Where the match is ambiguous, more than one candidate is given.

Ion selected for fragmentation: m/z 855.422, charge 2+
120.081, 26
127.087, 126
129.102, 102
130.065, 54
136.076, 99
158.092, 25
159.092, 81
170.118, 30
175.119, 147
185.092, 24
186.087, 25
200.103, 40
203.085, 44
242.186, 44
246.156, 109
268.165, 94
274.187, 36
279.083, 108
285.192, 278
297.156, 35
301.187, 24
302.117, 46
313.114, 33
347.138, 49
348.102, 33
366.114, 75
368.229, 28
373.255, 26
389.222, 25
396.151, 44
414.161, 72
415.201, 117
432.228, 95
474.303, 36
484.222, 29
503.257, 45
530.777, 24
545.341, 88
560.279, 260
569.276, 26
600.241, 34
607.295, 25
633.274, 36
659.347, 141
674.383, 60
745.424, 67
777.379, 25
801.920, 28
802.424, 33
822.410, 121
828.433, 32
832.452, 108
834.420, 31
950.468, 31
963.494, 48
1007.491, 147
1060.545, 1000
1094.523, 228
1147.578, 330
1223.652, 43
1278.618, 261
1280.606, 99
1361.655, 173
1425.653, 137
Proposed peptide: LK(carb)M(ox)MSPMSAEATVVR
Confidence: likely, 65%
Could also be: (carb)-LKM(ox)MSPMSAEATVVR - long shot, 25%
Too few site-determining ions to place the modification firmly.
Precursor neutral mass: 1708.829 Da
Assigned peaks for the first candidate:
y1-NH3	158.092
y1	175.119
SP internal	185.092
b2-NH3	268.165
y2	274.187
M(ox)M internal	279.083
b2	285.192
M(ox)MS-H2O internal	348.102
M(ox)MS internal	366.114
b3-CH4SO	368.229
y3	373.255
b3-NH3	415.201
b3	432.228
y4	474.303
y10²⁺	530.777
y5	545.341
b5-NH3	633.274
y6	674.383
y7	745.424
y8	832.452
y9	963.494
y10	1060.545
y11	1147.578
y12	1278.618
y13-CH4SO	1361.655
y13	1425.653

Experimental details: The peptides come from proteins digested with trypsin. Data were collected with HCD fragmentation on Q Exactive HF.